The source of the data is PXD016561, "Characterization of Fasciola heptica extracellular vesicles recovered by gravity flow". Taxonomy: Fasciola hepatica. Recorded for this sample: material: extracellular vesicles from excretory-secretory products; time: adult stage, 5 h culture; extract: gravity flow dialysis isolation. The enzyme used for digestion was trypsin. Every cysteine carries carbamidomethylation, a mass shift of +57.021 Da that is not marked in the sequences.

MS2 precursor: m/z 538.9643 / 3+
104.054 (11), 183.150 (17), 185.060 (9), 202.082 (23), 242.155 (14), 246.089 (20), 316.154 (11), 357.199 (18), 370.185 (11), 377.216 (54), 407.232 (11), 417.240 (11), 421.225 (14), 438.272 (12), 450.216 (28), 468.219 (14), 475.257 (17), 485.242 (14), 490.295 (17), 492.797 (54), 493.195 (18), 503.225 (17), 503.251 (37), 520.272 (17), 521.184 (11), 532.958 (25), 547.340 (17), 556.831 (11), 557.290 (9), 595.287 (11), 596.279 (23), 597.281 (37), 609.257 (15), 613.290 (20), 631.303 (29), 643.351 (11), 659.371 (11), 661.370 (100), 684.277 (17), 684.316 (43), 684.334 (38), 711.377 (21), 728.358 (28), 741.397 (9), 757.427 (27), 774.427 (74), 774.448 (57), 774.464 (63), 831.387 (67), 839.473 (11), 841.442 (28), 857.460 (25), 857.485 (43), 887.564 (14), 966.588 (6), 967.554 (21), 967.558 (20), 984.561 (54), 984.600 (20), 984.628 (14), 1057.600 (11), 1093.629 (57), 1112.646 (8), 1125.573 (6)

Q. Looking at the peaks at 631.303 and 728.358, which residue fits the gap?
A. The separation is 97.055, consistent with proline (P) at residue mass 97.053.

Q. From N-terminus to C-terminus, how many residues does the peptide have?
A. 15 residues long.

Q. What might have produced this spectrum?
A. SNSTLQPILNGLTTR [99%]

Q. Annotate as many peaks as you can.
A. b(2) = 202.082 | y(3) = 377.216 | internal-PILN = 438.272 | b(5)-H2O = 485.242 | y(4) = 490.295 | y(9)^2+ = 492.797 | b(5) = 503.251 | prec-H2O^3+ = 532.958 | y(10)^2+ = 556.831 | b(6)-H2O = 613.290 | b(6) = 631.303 | y(6)-H2O = 643.351 | y(6) = 661.370 | b(7) = 728.358 | y(7)-NH3 = 757.427 | y(7) = 774.448 | b(8) = 841.442 | y(9)-H2O = 966.588 | y(9)-NH3 = 967.558 | y(9) = 984.600 | y(10) = 1112.646 | b(11) = 1125.573

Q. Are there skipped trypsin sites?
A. No site was missed.

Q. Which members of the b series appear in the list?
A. b2, b5, b6, b7, b8 and b11.

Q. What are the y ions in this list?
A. y3, y4, y6, y7, y9 and y10.